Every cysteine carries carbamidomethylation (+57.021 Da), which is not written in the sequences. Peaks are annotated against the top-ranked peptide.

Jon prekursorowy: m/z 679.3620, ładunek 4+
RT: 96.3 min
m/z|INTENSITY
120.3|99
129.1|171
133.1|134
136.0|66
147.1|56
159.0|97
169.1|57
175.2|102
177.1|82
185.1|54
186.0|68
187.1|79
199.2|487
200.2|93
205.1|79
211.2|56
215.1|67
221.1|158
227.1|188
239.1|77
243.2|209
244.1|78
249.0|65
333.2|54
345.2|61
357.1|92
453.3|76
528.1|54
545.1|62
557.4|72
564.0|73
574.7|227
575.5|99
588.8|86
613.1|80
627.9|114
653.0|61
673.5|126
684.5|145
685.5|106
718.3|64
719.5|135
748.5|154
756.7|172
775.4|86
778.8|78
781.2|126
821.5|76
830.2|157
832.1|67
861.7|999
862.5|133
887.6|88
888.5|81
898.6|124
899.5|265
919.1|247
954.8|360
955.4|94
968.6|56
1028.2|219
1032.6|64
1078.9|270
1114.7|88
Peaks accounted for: {"y1 +R": 175.2, "y4 2+ +RPG": 243.2, "y11 2+": 627.9, "y12 2+ +L": 684.5, "y13 2+ +K": 748.5, "y15 2+ +PE": 861.7, "y15 3+": 574.7, "y16 2+ +D": 919.1, "y17 2+ +A": 954.8, "y18 2+ +F": 1028.2, "y19 2+ +T": 1078.9, "y19 3+": 719.5, "y21 3+ +GQ": 781.2, "y22 3+ +F": 830.2, "b2 +LI": 227.1, "y2-NH3": 215.1, "a2": 199.2, "immonium F": 120.3}
Candidates, best first:
1. LIFGQTFADPEKLAEALQQERPGR (prob. 99%)
Precursor error: +0.0 ppm | Explained intensity: 51% | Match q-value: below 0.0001

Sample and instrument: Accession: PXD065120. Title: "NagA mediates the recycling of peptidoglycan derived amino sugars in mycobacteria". The specimen is from Mycolicibacterium smegmatis. The sample: material: whole cells; medium: Middlebrook 7H9; time: mid-exponential phase (OD600 0.8); genotype: nagA deletion mutant. The digest was prepared with trypsin. Source instrument: Orbitrap Fusion. Expect fragment mass errors of up to 0.5 m/z.